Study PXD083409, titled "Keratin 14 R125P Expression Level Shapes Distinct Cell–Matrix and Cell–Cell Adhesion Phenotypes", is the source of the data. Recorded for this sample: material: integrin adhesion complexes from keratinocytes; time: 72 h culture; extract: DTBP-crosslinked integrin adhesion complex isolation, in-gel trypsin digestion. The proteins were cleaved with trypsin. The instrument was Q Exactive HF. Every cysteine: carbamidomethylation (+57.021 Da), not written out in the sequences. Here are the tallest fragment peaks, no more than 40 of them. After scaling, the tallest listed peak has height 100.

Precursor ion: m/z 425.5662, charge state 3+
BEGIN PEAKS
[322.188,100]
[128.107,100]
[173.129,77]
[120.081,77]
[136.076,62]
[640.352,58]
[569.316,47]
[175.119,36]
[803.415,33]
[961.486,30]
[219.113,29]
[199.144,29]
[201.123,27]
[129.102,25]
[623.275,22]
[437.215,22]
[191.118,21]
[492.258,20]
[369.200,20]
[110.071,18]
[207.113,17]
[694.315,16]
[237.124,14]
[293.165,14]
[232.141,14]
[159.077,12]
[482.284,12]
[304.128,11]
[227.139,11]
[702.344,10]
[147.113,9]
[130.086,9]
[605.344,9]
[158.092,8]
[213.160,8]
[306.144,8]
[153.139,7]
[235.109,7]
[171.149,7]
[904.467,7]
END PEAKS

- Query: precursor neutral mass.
  It is 1273.677 Da, since (m/z − 1.00728) × 3 gives that value.

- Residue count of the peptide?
  12 residues.

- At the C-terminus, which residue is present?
  R, that is, arginine.

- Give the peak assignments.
  y1: 175.119
y2: 232.141
y3: 369.200
y4: 482.284
y5: 569.316
y6: 640.352
y7: 803.415
y8: 904.467
y9: 961.486
b2: 201.123
y1-NH3: 158.092
a2: 173.129
internal GT: 159.077
internal YA-CO: 207.113
internal YA: 235.109
immonium H: 110.071
immonium Y: 136.076

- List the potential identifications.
  1) LSLGTYASLHGR | near certain, 99%

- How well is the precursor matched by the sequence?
  m/z calculated: 425.5666. Resulting error: -0.9 ppm.

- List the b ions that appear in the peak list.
  b2.

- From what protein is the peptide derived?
  LIM domain and actin-binding protein 1 (LIMA1, Q9UHB6), residues 424 to 435.

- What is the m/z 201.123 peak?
  The peak at m/z 201.123 is b2: the first 2 residues (LS), charge 1+.